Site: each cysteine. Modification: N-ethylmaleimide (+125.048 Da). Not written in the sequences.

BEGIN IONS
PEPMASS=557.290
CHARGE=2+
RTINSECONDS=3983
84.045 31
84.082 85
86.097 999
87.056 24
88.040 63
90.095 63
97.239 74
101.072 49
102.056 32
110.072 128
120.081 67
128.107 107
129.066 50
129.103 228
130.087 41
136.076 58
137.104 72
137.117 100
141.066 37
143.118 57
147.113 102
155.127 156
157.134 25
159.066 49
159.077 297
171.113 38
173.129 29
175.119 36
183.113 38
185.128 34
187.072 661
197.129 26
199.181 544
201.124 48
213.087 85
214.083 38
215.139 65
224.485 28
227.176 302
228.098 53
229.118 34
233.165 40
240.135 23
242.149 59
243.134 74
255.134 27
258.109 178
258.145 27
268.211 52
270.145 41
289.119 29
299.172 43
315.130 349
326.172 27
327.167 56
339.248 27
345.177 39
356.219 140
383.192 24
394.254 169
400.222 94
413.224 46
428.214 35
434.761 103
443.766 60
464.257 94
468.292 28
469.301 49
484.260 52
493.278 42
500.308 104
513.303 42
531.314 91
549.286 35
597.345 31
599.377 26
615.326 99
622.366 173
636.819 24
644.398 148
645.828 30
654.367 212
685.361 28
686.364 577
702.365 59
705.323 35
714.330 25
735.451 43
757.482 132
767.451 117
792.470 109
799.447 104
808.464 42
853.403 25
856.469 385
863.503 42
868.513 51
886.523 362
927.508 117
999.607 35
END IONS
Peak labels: y1 +K[Label:13C(6)15N(2)] 155.127; y2 +I 268.211; y3 +A 339.248; y4 +E 468.292; y5 +M[Oxidation] 615.326; y6 +A 686.364; y7 +I 799.447; y8 +G 856.469; y9 +A 927.508; y9^2 464.257; b2 +DA 187.072; b3 +A 258.109; b4 +G 315.130; b5 +I 428.214; y1-H2O 137.117; y6-CH4SO 622.366; y7-CH4SO 735.451; y8-CH4SO 792.470; y9-CH4SO 863.503; a1 88.040; a2 159.077; a5 400.222; int(AG-CO) 101.072; int(AG) 129.066; int(GI-CO) 143.118; int(IA-CO) 157.134; int(GI) 171.113; int(IA) 185.128; int(AGI) 242.149; imm(E-H2O) 84.045; imm(L/I) 86.097; imm(E) 102.056
Hits:
* DAAGIAM[Oxidation]EAIK[Label:13C(6)15N(2)] - high
PTMs: oxidation on M7 and a heavy SILAC label on K11
Calculated monoisotopic mass: 1112.5627 Da
From protein: Signal recognition particle receptor subunit alpha homolog (SrpRalpha, Q9U5L1)
Measured neutral mass: 1112.565 Da
Order not fixed by the main ion series: D1-A2

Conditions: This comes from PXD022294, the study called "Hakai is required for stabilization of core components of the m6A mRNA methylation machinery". Organism of origin: Drosophila melanogaster. The sample: strain: S2R+; material: cells; silac mix: Hakai knockdown (heavy) vs lacZ control knockdown (light), forward. The protein sample was treated with trypsin for digestion. Spectra were recorded on Q Exactive Plus using HCD fragmentation.